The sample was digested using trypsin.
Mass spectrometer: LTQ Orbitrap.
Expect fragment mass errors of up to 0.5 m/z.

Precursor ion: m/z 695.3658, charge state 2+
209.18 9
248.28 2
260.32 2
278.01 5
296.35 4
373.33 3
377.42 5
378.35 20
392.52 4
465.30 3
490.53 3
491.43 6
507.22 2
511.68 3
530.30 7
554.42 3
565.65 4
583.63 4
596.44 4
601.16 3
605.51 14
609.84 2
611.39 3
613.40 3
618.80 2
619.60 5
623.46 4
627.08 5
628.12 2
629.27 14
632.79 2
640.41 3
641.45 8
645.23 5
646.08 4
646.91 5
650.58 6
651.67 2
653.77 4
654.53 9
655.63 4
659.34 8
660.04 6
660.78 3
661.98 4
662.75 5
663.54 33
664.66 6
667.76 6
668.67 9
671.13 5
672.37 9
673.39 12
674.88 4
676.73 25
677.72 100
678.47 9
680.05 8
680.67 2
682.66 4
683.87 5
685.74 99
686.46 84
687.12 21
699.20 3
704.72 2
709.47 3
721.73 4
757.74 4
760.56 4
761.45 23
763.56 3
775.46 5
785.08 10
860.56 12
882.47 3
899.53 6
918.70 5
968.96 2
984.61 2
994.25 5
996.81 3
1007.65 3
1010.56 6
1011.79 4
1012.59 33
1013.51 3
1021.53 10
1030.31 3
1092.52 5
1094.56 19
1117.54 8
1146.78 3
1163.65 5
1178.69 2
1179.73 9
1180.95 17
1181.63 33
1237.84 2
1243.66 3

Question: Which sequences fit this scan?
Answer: AHSSM(ox)VGVNLPQK(+6)
Probability: 0.99

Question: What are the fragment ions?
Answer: y3 = 378.35, y4 = 491.43, y5 = 605.51, y7 = 761.45, y8 = 860.56, y9 = 1007.65, y10 = 1094.56, y11 = 1181.63, b2 = 209.18, b5 = 530.30, b6 = 629.27, b9 = 899.53, b10 = 1012.59, y11-18 = 1163.65, b9-17 = 882.47, b11-17 = 1092.52, prec-18(2+) = 686.46, b10 iso1 = 1013.51

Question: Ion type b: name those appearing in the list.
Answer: b2, b5, b6, b9 and b10.

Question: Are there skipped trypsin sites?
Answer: It has none.

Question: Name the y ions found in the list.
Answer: y3, y4, y5, y7, y8, y9, y10 and y11.

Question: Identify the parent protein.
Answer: Phosphoglycerate kinase 1 (Pgk1, P09411), residues 172 to 184.